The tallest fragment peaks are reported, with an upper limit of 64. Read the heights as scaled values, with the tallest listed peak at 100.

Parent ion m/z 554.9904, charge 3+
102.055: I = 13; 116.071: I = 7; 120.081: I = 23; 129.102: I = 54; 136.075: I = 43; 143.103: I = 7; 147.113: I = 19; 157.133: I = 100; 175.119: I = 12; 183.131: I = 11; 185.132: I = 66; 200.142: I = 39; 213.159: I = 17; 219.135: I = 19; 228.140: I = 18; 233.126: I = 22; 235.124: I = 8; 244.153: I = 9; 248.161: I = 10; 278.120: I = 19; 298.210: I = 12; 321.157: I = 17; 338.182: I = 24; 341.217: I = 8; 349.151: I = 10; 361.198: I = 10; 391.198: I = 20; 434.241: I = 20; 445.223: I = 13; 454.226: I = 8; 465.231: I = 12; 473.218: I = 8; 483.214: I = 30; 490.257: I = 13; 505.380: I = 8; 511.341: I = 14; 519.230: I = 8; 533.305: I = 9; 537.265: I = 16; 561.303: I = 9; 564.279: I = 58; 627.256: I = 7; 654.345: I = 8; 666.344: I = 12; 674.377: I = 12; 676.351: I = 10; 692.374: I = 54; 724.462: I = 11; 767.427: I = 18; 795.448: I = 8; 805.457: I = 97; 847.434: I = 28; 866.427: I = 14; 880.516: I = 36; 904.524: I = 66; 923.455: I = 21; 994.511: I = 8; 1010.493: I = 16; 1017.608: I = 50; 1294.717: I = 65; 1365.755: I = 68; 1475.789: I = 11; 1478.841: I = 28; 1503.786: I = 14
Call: ALLAGGYLVLKPEYR (secure)
PTMs: none
Molecular formula: C79H127N19O20
Calculated mass: 1661.9505 Da
Error: -0.7 ppm
Matched intensity: 51%
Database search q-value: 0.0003
Explained peaks:
mz,ion
102.055,E immonium
136.075,Y immonium
157.133,a2
175.119,y1
213.159,int LV
298.210,b3
321.157,y2-NH3
338.182,y2
349.151,int AGGY
391.198,int GGYL
564.279,y4
674.377,y12-H2O++
692.374,y5
805.457,y6
904.524,y7
1017.608,y8
1294.717,y11
1365.755,y12
1478.841,y13
Further peaks fit a co-eluting peptide: NILLSIGSYK (2+), giving y1 147.113, b3 341.217, y6 654.345, y7 767.427, y8 880.516

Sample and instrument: The protein sample was treated with trypsin for digestion.